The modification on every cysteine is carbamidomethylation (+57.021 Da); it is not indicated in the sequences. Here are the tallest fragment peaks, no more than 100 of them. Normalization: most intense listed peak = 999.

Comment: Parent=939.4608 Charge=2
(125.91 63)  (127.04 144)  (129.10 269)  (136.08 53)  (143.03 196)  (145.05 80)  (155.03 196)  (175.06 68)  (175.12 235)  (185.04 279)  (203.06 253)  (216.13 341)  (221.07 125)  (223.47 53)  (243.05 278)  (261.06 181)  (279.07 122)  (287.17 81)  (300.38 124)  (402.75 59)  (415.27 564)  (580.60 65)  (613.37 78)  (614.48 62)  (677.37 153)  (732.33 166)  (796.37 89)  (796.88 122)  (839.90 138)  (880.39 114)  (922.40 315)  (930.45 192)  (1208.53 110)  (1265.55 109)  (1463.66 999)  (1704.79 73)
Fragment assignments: y1 +R (175.12), y7 (880.39), y11 (1208.53), y12 +G (1265.55), y14 +PT (1463.66), y14^2 (732.33), y15^2 +K (796.37), y16^2 +S (839.90), b3 +KAS (287.17), b4 +K (415.27), b6 +PT (613.37), prec-H2O^2 (930.45), int(SK) (216.13), immonium Y (136.08)
Proposed peptide: KASKPTGPSGSPWYGSDR (prob. 90%)
Mods: none | Theoretical neutral mass: 1876.9068 Da | Mass error: +0.1 ppm | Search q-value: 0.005 | Neutral mass: 1876.907 Da | Residues whose order the peaks leave open: K1-A2, P5-T6, P8-S11, P12-D17

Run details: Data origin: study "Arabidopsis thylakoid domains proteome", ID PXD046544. Sampled organism(s): Arabidopsis thaliana. Recorded for this sample: strain: Col-0; genotype: wild type; material: thylakoid grana fraction. The protease here was trypsin. Instrument and fragmentation method: Q Exactive, HCD.